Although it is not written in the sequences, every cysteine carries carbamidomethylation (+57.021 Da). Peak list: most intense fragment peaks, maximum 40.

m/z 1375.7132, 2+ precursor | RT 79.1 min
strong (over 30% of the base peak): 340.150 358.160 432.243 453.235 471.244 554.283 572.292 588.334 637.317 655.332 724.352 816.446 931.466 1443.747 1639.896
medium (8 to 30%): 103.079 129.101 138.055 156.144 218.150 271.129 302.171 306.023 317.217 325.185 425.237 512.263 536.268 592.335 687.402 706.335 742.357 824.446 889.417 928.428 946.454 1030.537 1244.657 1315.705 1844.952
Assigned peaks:
- y1-H2O+, 129.10
- y2+, 218.15
- b2+, 271.13
- internal SLT, 302.17
- y3+, 317.22
- internal PVGA, 325.19
- b3-H2O+, 340.15
- b3+, 358.16
- y4+, 432.24
- b4-H2O+, 453.24
- b4+, 471.24
- b5-H2O+, 554.28
- b5+, 572.29
- y6+, 588.33
- b6-H2O+, 655.33
- y7+, 687.40
- b7-H2O+, 742.36
- y8+, 816.45
- y9+, 931.47
- b9-H2O+, 946.45
- y10+, 1030.54
- y12+, 1244.66
- y13+, 1315.71
- y17+, 1639.90
Top candidate: [Acetyl]-LDSLTTSFGFPVGAATLVDEVGVDVAK (confidence 0.90)
Modifications: acetylation on the N-terminus; Monoisotopic mass: 2749.4062 Da; Error: +2.1 ppm; Matched intensity: 72%; Bond coverage: 15 of 26; Species: Homo sapiens; Precursor neutral mass: 2749.412 Da; Residues whose order the peaks leave open: L1-D2, T6-F10, P11-A14, T16-L17, G22-V23, A26-K27

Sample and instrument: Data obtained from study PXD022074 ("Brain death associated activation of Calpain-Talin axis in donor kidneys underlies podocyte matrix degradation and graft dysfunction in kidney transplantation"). The sample was taken from Homo sapiens. The sample: run type: fraction series; material: kidney cortex biopsy, pooled; fraction: gel slice 09. The proteins had been digested by trypsin. Instrument used: Q Exactive HF.